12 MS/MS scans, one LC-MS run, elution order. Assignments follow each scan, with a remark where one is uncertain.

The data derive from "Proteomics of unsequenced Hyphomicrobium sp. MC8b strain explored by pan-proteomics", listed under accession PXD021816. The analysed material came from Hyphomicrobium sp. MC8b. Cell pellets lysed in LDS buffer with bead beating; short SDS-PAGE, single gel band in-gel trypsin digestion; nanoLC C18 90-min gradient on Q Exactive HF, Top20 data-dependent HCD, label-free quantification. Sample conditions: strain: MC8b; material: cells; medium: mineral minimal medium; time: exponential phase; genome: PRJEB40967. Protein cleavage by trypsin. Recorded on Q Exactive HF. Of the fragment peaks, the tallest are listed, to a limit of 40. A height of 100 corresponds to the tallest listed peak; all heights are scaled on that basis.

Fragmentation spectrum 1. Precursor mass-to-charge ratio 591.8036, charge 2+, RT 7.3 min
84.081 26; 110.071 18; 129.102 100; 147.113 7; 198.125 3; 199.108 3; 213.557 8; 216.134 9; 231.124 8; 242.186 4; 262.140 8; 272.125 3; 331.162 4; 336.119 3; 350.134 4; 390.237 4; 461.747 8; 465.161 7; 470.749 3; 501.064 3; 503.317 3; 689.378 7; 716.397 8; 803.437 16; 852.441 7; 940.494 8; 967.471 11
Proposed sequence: not identified

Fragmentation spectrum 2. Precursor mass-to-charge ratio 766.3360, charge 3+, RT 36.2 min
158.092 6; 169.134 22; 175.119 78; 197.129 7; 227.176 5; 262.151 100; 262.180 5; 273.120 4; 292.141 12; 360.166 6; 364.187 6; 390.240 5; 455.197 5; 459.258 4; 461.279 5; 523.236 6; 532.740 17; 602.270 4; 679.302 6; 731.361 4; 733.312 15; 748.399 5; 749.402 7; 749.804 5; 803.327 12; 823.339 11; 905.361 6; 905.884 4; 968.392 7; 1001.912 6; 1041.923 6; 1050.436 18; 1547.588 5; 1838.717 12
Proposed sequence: VPPGHYFMMGDNRDNSTDSR selected as M+1 (prob. 90%)
Calculated monoisotopic mass: 2294.9797 Da | Cleavages seen: 8 of 19
Fragment annotation: 158.092: y1-NH3, 169.134: a2, 175.119: y1, 197.129: b2, 262.151: y2, 292.141: internal-PGH, 532.740: y9(2+), 602.270: internal-PGHYF, 679.302: y6, 733.312: internal-PGHYFM, 749.804: y13(2+), 823.339: y14(2+), 1001.912: y17(2+), 1041.923: y18-NH3(2+), 1050.436: y18(2+)

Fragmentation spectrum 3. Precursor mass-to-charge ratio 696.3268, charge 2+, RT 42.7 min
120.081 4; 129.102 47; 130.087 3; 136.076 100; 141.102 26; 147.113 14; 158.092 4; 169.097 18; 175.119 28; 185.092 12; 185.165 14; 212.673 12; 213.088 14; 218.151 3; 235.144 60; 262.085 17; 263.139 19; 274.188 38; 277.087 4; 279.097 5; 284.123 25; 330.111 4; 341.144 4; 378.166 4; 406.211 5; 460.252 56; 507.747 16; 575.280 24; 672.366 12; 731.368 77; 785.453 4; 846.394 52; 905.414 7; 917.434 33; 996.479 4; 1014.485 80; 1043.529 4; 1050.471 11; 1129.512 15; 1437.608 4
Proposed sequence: VYDPAN[Deamidated]GVDGEVR (prob. 99%)
Calculated monoisotopic mass: 1390.6365 Da | Cleavages seen: 9 of 12
Fragment annotation: 136.076: immonium Y, 141.102: internal-PA-CO, 158.092: y1-NH3, 169.097: internal-PA, 175.119: y1, 185.092: internal-DP-CO, 213.088: internal-DP, 235.144: a2, 263.139: b2, 274.188: y2, 279.097: internal-YD, 284.123: internal-DPA, 341.144: internal-PAN[Deamidated]G, 378.166: b3, 460.252: y4, 507.747: y10(2+), 575.280: y5, 731.368: y7, 846.394: y8, 917.434: y9, 996.479: y10-H2O, 1014.485: y10, 1129.512: y11

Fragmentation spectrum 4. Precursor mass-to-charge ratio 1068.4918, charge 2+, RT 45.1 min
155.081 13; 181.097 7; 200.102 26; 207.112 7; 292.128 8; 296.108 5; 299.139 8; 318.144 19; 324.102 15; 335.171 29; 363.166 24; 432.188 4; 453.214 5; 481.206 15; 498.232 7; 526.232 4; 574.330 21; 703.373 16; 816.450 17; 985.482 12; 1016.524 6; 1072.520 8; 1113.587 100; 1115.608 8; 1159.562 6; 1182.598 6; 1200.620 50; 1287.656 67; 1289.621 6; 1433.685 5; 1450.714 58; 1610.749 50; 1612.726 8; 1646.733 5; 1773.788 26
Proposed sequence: no peptide assigned

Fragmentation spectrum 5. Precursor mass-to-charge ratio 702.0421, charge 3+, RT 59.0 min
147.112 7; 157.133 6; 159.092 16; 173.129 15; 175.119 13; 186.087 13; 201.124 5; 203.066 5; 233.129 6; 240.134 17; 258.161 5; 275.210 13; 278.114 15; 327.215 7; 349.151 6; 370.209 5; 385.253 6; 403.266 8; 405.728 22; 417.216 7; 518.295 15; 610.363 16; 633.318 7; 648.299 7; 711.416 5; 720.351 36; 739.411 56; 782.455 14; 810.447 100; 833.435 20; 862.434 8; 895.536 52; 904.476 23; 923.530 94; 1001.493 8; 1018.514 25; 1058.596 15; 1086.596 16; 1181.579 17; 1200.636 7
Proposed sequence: VAEVTPAAALTLTETDELTR selected as M+3 (prob. 40%) or something unlisted (prob. 60%)
Fragment annotation: 175.119: y1, 240.134: internal-PAA, 258.161: y2-H2O, 518.295: y4, 633.318: y5, 739.411: b8, 810.447: b9, 895.536: a10, 923.530: b10

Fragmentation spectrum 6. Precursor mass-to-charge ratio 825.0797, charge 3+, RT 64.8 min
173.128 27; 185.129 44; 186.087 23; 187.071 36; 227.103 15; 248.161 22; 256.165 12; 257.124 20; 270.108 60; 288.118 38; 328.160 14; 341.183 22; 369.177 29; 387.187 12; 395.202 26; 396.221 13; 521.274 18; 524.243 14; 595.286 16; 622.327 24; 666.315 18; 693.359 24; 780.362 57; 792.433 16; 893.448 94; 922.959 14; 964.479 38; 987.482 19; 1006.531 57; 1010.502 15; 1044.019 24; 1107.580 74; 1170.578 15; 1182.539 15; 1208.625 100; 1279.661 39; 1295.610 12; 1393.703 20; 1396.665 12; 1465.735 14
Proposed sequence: unidentified

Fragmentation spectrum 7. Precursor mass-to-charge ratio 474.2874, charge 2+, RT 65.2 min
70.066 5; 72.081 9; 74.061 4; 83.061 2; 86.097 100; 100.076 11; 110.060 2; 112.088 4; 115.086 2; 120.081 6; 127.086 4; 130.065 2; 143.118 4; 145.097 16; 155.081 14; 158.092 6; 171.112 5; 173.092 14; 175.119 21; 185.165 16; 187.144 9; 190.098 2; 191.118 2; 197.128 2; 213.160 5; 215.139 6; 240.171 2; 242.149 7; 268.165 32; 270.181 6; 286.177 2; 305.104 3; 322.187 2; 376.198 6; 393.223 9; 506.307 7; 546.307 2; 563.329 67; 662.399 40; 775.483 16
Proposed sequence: ATLVGLAFR (prob. 99%)
Calculated monoisotopic mass: 946.5600 Da | Cleavages seen: 7 of 8
Fragment annotation: 72.081: immonium V, 74.061: immonium T, 86.097: immonium L/I, 112.088: immonium R-NH3, 120.081: immonium F, 143.118: internal-GL-CO, 145.097: a2, 155.081: b2-H2O, 158.092: y1-NH3, 171.112: internal-GL, 173.092: b2, 175.119: y1, 185.165: internal-LV-CO, 187.144: internal-TL-CO, 197.128: internal-TL-H2O, 213.160: internal-LV, 215.139: internal-TL, 242.149: internal-GLA, 268.165: b3-H2O, 270.181: internal-LVG, 286.177: b3, 322.187: y2, 376.198: y3-NH3, 393.223: y3, 506.307: y4, 546.307: y5-NH3, 563.329: y5, 662.399: y6, 775.483: y7

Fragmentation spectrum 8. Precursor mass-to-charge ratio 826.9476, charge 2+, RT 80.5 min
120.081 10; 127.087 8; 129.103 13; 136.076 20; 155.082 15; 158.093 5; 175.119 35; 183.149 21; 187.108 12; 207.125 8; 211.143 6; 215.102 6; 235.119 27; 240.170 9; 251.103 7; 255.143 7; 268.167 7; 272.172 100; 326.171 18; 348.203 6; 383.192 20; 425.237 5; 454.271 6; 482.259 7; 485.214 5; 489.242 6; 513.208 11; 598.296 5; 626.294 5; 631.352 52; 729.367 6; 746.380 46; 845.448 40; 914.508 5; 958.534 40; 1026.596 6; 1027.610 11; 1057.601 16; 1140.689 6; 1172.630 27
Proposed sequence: DYPHILALAGLTDPR selected as M+1 (prob. 60%) or something unlisted (prob. 40%)
Fragment annotation: 136.076: immonium Y, 158.093: y1-NH3, 175.119: y1, 251.103: a2, 255.143: y2-NH3, 272.172: y2, 348.203: internal-PHI, 485.214: a4, 513.208: b4, 598.296: a5, 626.294: b5, 1026.596: y10

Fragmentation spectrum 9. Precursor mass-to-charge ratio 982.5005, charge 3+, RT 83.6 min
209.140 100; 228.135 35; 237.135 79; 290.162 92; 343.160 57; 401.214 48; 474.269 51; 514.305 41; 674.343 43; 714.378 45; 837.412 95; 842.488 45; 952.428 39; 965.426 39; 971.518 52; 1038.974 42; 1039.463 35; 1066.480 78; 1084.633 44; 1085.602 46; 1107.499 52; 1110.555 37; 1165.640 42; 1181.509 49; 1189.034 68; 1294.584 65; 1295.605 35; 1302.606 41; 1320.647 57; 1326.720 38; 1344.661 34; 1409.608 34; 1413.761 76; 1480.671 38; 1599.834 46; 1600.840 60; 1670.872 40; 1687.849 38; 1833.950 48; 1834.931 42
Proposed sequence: HVAPTFAGDTIYAWSEIIEKAEIPER selected as M+2 (prob. 90%)
Calculated monoisotopic mass: 2942.4814 Da | Cleavages seen: 10 of 25
Fragment annotation: 209.140: a2, 237.135: b2, 290.162: b3-H2O, 401.214: y3, 514.305: y4, 714.378: y6, 971.518: y8, 1110.555: b11, 1326.720: y11, 1344.661: b13, 1413.761: y12, 1599.834: y13, 1600.840: y13+i, 1670.872: y14, 1833.950: y15

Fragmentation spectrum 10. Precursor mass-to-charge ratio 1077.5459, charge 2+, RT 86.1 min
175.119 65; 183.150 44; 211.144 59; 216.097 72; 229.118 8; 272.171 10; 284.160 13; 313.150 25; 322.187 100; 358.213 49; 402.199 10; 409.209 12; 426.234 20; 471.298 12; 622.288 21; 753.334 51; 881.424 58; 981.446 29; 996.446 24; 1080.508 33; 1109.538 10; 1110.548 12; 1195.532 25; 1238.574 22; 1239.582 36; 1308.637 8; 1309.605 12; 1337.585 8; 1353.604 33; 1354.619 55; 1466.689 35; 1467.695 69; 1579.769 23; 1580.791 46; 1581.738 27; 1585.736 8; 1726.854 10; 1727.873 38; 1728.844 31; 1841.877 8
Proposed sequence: TNPLFLLDEIDKMGQDFR selected as M+2 (prob. 99%)
Calculated monoisotopic mass: 2151.0670 Da | Cleavages seen: 14 of 17
Fragment annotation: 175.119: y1, 183.150: internal-PL-CO, 211.144: internal-PL, 216.097: b2, 229.118: internal-LD, 313.150: b3, 322.187: y2, 358.213: internal-PLF, 409.209: b4-NH3, 426.234: b4, 471.298: internal-PLFL, 622.288: y5, 753.334: y6, 881.424: y7, 996.446: y8, 1109.538: y9, 1110.548: y9+i, 1238.574: y10, 1239.582: y10+i, 1353.604: y11, 1354.619: y11+i, 1466.689: y12, 1467.695: y12+i, 1579.769: y13, 1726.854: y14

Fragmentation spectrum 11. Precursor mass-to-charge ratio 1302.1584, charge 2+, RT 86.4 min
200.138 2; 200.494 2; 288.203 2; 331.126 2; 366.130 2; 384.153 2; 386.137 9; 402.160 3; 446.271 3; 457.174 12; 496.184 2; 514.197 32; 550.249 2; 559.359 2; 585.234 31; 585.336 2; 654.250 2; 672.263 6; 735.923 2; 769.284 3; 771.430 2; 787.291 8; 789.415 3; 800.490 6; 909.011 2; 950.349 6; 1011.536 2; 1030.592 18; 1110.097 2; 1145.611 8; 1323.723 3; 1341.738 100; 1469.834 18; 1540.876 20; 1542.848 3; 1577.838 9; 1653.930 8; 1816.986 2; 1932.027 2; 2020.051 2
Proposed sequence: C[Pyro-carbamidomethyl]LEAGASDYLAKPVDTEQLISALR (prob. 50%) or C[Pyro-carbamidomethyl]LEAGASDYLAKPVDTEQLLSALR (prob. 20%) or something unlisted (prob. 30%)
Fragment annotation, assuming the first: 200.138: internal-AK, 288.203: y2, 331.126: internal-GASD, 366.130: internal-SDY, 386.137: b3, 446.271: y4, 457.174: b4, 496.184: b5-H2O, 514.197: b5, 559.359: y5, 585.234: b6, 654.250: b7-H2O, 672.263: b7, 769.284: b8-H2O, 787.291: b8, 800.490: y7, 909.011: y16(2+), 950.349: b9, 1030.592: y9, 1145.611: y10, 1323.723: y12-H2O, 1341.738: y12, 1469.834: y13, 1540.876: y14, 1653.930: y15, 1816.986: y16, 1932.027: y17

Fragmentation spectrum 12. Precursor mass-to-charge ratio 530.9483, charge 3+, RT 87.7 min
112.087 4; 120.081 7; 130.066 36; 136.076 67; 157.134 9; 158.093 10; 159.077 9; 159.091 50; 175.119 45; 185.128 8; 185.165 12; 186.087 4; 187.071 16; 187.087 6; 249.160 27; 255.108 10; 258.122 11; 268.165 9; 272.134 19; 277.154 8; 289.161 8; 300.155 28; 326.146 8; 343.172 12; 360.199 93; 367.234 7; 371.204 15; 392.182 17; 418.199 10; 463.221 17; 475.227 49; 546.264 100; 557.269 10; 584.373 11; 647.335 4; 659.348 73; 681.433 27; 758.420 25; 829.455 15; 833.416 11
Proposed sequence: unknown